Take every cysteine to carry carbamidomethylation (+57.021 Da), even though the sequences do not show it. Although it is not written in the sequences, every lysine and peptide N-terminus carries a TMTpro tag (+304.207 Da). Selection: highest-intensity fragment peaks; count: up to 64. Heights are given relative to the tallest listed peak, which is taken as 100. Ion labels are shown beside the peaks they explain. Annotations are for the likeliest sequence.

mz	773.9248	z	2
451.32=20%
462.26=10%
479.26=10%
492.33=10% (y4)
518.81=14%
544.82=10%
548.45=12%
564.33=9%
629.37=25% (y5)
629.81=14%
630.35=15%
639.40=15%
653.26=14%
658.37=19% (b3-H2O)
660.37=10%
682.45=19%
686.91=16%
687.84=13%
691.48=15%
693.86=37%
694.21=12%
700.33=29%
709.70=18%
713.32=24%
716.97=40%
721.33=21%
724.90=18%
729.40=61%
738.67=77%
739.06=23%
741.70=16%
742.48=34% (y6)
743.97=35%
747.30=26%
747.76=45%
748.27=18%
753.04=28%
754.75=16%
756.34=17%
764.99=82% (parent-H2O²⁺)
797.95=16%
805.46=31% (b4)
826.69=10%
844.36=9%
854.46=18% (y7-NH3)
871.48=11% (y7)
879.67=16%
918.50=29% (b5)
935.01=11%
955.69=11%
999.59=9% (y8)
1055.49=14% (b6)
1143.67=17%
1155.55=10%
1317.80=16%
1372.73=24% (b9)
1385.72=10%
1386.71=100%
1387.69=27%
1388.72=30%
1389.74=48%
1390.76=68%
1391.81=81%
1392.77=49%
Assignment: GWQEIHGFLR [high, 99%]
Molecular formula: C66[13C]7H108N18[15N]2O17
Precursor error: -1.7 ppm
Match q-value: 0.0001
Source protein: Uncharacterized protein (KY5_6372, A0A291QHV7)
Taxon: Streptomyces formicae
Order taken from the database: G1-W2, G7-L9

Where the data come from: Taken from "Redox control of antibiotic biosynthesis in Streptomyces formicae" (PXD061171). The sample material stems from Streptomyces formicae. Sample conditions: material: whole-cell biomass; medium: SFM agar; time: 5 days growth. Protease: trypsin. MS2 spectra: CID, acquired on Orbitrap Eclipse. MS2 resolution: low (0.5 m/z tolerance).